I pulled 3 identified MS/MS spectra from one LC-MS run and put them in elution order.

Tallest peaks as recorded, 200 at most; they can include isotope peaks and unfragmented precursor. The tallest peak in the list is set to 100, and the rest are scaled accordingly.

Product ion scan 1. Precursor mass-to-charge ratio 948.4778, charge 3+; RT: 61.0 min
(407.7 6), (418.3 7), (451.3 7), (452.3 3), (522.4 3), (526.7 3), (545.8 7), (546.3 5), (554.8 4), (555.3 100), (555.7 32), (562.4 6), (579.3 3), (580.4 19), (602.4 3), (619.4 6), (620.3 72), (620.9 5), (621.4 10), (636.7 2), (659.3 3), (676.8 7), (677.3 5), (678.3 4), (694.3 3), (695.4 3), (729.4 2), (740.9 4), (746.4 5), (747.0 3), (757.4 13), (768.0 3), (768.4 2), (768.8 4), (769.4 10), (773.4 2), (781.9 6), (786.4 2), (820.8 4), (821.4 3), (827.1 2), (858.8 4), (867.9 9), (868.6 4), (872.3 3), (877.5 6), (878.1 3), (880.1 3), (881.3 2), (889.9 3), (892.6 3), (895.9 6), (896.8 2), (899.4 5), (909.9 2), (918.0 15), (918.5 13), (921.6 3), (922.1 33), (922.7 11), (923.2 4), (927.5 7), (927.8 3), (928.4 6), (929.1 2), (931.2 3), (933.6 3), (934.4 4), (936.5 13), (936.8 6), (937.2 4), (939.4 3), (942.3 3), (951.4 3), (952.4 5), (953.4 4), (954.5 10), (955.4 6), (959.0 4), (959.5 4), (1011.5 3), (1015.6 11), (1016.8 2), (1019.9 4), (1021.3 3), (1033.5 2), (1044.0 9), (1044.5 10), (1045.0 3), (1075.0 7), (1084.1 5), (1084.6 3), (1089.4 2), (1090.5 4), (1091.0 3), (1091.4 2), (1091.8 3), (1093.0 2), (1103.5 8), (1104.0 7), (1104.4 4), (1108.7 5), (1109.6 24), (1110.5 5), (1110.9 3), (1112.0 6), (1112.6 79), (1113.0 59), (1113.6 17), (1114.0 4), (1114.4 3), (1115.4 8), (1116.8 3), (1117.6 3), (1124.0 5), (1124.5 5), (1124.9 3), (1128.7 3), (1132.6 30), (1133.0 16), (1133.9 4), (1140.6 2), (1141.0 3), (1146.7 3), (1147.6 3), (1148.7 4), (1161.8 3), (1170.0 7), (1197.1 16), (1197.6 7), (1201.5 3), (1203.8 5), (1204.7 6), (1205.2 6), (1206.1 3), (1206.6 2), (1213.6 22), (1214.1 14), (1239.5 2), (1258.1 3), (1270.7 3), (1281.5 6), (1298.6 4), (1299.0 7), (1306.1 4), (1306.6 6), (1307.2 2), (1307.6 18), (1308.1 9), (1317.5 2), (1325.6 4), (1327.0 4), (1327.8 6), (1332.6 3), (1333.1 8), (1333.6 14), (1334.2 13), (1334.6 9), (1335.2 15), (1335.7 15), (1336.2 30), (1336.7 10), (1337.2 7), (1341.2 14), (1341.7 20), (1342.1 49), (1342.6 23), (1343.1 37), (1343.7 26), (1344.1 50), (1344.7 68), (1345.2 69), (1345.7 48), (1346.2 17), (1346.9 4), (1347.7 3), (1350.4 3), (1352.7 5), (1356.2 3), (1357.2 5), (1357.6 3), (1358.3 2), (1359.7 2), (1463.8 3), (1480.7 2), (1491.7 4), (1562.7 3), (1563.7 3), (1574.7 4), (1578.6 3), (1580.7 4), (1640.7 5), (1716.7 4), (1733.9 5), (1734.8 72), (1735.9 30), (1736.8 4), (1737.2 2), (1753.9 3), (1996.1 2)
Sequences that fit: {"[+304.2071]-LSDHGLYLC[+57.0215]QAGDGSNRDEK[+304.2071]": "secure, 99%"}
Marked peaks:
418.3 b1
451.3 y1
452.3 y1 iso1
555.3 y7^2
580.4 y2
620.3 b3
695.4 y3
757.4 b4
867.9 b13^2
927.5 b6
1015.6 y15^2
1044.5 y16^2
1090.5 b7
1109.6 y7
1110.5 y7 iso1
1112.6 y17^2
1132.6 b18^2
1197.1 b19^2
1203.8 b8
1213.6 y19^2
1281.5 y9
1335.7 a9 or y10-NH3
1352.7 y10
1480.7 y11
1491.7 b10
1562.7 b11
1563.7 b11 iso1
1640.7 y12
1734.8 b13
1735.9 b13 iso1
1753.9 y13

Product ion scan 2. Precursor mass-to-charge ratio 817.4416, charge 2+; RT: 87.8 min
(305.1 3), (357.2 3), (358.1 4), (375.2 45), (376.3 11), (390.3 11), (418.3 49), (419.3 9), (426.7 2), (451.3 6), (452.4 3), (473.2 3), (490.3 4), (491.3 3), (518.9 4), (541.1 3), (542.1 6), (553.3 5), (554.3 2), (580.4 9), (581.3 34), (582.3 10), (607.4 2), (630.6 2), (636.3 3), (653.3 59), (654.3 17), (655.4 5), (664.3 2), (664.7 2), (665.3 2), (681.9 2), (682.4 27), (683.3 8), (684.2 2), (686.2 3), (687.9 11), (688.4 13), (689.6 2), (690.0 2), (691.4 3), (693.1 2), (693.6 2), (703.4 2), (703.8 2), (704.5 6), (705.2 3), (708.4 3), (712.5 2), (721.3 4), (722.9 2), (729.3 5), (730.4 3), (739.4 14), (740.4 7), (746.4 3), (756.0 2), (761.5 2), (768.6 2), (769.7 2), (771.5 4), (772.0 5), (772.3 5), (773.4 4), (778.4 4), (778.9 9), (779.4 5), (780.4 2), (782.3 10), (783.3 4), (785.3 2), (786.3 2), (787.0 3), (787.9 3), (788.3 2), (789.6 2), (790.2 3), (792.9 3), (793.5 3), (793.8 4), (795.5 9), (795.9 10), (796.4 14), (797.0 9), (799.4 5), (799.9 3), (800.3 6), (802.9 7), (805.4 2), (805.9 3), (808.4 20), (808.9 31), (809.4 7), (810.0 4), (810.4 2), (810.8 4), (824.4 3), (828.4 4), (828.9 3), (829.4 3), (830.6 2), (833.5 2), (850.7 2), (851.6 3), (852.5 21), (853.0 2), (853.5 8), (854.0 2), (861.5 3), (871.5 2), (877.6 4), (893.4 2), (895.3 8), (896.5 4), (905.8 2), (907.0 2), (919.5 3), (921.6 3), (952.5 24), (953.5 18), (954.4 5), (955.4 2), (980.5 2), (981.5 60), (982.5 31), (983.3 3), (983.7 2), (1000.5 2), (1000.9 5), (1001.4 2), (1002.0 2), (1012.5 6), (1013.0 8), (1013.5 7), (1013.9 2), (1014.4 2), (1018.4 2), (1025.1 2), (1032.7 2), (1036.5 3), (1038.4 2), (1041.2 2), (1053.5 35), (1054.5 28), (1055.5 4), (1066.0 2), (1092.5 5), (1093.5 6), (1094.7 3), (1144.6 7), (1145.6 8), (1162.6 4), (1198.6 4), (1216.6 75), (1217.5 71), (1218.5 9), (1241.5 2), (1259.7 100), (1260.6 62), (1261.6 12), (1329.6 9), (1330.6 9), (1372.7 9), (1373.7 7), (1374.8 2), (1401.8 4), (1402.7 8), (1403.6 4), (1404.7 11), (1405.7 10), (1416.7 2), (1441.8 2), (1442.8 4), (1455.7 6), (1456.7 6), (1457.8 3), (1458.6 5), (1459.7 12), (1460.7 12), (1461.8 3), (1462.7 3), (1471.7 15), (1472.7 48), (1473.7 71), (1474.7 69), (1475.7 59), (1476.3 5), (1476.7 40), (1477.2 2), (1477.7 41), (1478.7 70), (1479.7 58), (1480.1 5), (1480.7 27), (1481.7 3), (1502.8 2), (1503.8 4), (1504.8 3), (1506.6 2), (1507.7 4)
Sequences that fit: {"[+304.2071]-LYTGLEYDLSR": "secure, 99%"}
Marked peaks:
357.2 y3-H2O
375.2 y3
376.3 y3 iso1
390.3 a1
418.3 b1
419.3 b1 iso1
473.2 y4-NH3
490.3 y4
581.3 b2
582.3 b2 iso1
636.3 y5-NH3
653.3 y5
654.3 y5 iso1
664.3 b3-H2O
682.4 b3
683.3 b3 iso1
739.4 b4
740.4 b4 iso1
782.3 y6
783.3 y6 iso1
808.9 p-H2O^2
852.5 b5
952.5 y8
953.5 y8 iso1
981.5 b6
982.5 b6 iso1
1036.5 y9-NH3
1053.5 y9
1054.5 y9 iso1
1144.6 b7
1198.6 y10-H2O
1216.6 y10
1217.5 y10 iso1
1259.7 b8
1260.6 b8 iso1
1372.7 b9
1373.7 b9 iso1
1441.8 b10-H2O
1459.7 b10
1460.7 b10 iso1

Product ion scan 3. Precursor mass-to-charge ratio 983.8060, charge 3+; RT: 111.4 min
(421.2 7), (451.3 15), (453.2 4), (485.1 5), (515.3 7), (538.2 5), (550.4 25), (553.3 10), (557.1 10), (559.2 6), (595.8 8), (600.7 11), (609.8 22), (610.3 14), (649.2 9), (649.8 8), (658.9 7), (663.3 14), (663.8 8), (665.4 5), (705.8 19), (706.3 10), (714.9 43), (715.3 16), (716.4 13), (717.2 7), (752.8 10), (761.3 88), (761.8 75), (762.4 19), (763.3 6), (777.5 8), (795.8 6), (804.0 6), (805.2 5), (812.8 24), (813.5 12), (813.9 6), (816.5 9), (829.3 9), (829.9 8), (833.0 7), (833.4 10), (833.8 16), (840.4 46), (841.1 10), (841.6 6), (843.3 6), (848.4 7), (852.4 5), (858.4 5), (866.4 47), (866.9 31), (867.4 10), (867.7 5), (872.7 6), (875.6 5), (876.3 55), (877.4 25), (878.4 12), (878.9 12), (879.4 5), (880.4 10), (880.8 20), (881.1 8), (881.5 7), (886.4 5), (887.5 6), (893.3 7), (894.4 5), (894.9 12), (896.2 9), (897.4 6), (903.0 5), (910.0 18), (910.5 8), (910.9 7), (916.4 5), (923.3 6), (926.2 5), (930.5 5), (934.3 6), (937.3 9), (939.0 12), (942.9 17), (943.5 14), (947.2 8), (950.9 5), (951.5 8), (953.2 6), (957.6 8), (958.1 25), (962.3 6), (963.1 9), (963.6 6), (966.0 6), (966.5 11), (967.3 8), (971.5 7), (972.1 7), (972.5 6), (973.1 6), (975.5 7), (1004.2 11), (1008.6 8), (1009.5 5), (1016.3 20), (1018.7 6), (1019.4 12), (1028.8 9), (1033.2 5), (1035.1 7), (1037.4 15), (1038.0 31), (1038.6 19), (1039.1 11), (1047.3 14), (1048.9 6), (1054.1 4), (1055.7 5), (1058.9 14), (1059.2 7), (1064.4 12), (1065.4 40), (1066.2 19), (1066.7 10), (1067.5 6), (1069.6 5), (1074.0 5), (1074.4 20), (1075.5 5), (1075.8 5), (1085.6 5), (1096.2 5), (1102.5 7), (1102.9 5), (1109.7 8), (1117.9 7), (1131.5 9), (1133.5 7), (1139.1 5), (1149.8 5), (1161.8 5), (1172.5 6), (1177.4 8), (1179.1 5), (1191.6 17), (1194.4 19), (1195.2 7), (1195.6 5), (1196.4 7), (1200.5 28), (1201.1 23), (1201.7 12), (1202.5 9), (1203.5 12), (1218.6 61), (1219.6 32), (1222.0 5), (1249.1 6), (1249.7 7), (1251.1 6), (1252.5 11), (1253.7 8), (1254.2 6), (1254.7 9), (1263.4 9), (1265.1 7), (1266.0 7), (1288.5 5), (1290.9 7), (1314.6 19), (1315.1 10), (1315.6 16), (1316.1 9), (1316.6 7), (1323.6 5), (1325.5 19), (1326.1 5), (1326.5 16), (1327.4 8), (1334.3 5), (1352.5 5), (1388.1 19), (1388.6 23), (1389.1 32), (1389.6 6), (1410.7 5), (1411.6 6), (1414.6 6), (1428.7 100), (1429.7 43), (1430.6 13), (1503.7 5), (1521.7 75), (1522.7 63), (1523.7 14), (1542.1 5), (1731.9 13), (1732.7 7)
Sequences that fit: {"[+304.2071]-YTFC[+57.0215]PTGSPIPVMEGDDDIEVFR": "secure, 99%"}
Marked peaks:
421.2 y3
550.4 y4
663.3 y5 or y11^2
714.9 b10^2
761.3 y13^2
812.8 b12^2
866.4 y15^2
876.3 b4
877.4 b4 iso1
878.9 b13^2
893.3 y7
910.0 y16^2
942.9 b14^2
1037.4 y19^2
1065.4 y9
1066.2 y9 iso1
1074.4 b6
1075.5 b6 iso1
1131.5 b7
1194.4 y10
1200.5 b8-H2O or b19^2
1218.6 b8
1219.6 b8 iso1
1314.6 b21^2
1325.5 y11
1388.6 b22^2
1428.7 b10
1429.7 b10 iso1
1521.7 y13
1522.7 y13 iso1
1731.9 y15
1732.7 y15 iso1

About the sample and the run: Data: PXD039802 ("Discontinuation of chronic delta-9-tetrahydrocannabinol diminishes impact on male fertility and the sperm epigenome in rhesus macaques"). The origin of the sample is Macaca mulatta. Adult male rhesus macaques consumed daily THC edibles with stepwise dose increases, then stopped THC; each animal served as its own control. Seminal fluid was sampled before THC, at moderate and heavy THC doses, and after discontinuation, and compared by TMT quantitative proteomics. Cleaved with trypsin. The spectra were recorded on Orbitrap Fusion. Fragment m/z values are accurate only to about 0.5.